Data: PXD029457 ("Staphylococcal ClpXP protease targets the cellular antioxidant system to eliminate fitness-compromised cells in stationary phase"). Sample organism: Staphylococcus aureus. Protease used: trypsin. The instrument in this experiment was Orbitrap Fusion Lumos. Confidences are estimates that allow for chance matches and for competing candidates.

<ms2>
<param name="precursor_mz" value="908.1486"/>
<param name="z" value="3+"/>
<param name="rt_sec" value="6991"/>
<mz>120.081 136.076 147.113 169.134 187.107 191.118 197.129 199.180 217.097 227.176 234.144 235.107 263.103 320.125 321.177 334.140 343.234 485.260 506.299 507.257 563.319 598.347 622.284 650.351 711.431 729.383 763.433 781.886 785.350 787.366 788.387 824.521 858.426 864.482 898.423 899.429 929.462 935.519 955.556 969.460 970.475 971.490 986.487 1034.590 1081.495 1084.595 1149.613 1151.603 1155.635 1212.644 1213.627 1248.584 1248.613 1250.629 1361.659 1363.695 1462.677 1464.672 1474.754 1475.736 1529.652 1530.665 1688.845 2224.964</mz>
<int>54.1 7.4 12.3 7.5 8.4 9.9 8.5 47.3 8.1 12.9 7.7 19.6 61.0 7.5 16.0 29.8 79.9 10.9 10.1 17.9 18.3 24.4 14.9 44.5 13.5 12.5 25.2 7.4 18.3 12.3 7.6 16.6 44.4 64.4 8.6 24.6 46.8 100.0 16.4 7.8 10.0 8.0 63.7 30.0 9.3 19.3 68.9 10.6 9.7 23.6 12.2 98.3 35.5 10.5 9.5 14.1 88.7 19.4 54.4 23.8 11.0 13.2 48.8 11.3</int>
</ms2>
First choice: LLPLHHLMEAGFDVDVATLSGYPVK - 99%
Modified residues: none; Theoretical neutral mass: 2721.4200 Da; Error: +1.5 ppm; Explained intensity: 56%; Bond coverage: 18 of 24; Source protein: Protein/nucleic acid deglycase HchA (hchA, P64312); Protein positions: 83-107; Protein's organism: Staphylococcus aureus; Termini: one end was not made by the enzyme; Residues whose order the peaks leave open: P3-H6, F12-D13, P23-V24
Identified fragments: Imm-F 120.081, Imm-Y 136.076, y1 147.113, internal PV-CO 169.134, internal PV 197.129, a2 199.180, b2 227.176, internal FD-CO 235.107, internal FD 263.103, internal GFD 320.125, y3 343.234, internal PLHH 485.260, y4 506.299, y5 563.319, internal PLHHL 598.347, y6 650.351, b6 711.431, internal PLHHLM 729.383, y7 763.433, b7 824.521, y8 864.482, y9 935.519, b8 955.556, b18-H2O 2+ 971.490, y10 1034.590, b9 1084.595, y11 1149.613, b10 1155.635, b11 1212.644, b13 1474.754, b15 1688.845